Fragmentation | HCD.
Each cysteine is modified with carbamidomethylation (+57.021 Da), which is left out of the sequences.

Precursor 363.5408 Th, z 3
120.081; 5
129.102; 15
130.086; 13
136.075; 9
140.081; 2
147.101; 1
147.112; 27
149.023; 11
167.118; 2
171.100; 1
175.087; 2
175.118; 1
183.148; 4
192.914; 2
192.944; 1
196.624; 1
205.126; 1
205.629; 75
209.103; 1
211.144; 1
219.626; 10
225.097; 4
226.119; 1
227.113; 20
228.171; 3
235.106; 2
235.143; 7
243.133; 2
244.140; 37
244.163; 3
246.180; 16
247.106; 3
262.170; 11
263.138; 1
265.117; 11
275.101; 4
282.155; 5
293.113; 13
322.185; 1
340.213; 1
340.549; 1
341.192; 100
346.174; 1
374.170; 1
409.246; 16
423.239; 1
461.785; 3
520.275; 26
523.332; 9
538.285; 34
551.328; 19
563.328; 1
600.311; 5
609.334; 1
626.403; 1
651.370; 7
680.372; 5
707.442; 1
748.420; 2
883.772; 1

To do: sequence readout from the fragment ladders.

The neutral mass of the precursor (m/z 363.5408, 3+) is 1087.601 Da.

The y series is read from the C-terminus and starts from water plus a proton (19.018):
y1 147.112: +128.094 = K
y2 246.180: +99.068 = V
y3 409.246: +163.066 = Y
y4 538.285: +129.039 = E
y5 651.370: +113.085 = L/I
y6 748.420: +97.050 = P
The last y ion falls 340.19 short of MH+, which corresponds to a gap that this step does not resolve

b ladder (N-terminus first), start = proton (1.007):
b2 244.140: +243.133 = perhaps D + K, or R + S (order unknown)
b3 341.192: +97.052 = P
b5 551.328: +210.136 = perhaps L/I + P (order unknown)
b6 680.372: +129.044 = E
Subtract the last b ion from the whole peptide (MH+, less water): 390.23 = a gap that this step does not resolve

Sequence with mass gaps: {243.133}PPLEYVK. L = Leu or Ile.

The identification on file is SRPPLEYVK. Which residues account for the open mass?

- SR: calculated 243.133, observed 243.133
Its calculated mass is 1087.603 Da, and the precursor gives 1087.601.

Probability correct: 0.99
Fragment assignments: 129.10 (y1-18), 130.09 (y1-17), 136.08 (Imm-Y), 147.11 (y1), 171.10 (b3^2), 183.15 (int. PL-28), 205.13 (y3^2), 211.14 (int. PL), 219.63 (b4^2), 227.11 (b2-17), 228.17 (y2-18), 235.14 (int. YV-28), 243.13 (int. LE), 244.14 (b2), 246.18 (y2), 263.14 (int. YV), 265.12 (int. EY-28), 275.10 (int. EY-18), 293.11 (int. EY), 341.19 (b3), 409.25 (y3), 423.24 (y7^2), 520.28 (y4-18), 523.33 (a5), 538.29 (y4), 551.33 (b5), 651.37 (y5), 680.37 (b6), 748.42 (y6)